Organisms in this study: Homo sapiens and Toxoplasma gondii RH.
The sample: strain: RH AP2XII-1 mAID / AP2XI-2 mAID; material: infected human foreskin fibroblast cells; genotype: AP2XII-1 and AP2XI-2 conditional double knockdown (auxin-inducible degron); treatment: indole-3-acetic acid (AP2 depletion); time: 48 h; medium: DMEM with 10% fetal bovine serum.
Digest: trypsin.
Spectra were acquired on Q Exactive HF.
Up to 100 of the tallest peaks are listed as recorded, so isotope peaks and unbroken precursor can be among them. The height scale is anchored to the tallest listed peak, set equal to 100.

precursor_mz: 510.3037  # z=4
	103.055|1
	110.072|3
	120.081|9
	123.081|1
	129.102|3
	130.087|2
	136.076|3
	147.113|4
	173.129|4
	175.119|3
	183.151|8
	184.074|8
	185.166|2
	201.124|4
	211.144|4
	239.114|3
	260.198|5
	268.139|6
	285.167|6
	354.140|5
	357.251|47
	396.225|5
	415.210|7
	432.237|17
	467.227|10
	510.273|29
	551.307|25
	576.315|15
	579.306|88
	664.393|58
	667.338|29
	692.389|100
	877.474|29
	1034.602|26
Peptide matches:
  QRFFLLTVTHDLPIPLK (strong)
Modifications: none
Elemental formula: C98H156N24O23
Monoisotopic mass: 2037.1775 Da
Cleavages seen: 7 of 16
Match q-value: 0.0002
Measured neutral mass: 2037.186 Da
Order not fixed by the main ion series: Q1-R2, L6-I14
Peak labels: immonium H 110.072 | immonium F 120.081 | y1-H2O 129.102 | y1-NH3 130.087 | y1 147.113 | int. TV-CO 173.129 | int. LP-CO 183.151 | int. TV 201.124 | int. LP 211.144 | int. TH 239.114 | y2 260.198 | b2-NH3 268.139 | b2 285.167 | int. THD 354.140 | y3 357.251 | b3-NH3 415.210 | b3 432.237 | int. THDL 467.227 | a4 551.307 | b4 579.306 | a5 664.393 | b5 692.389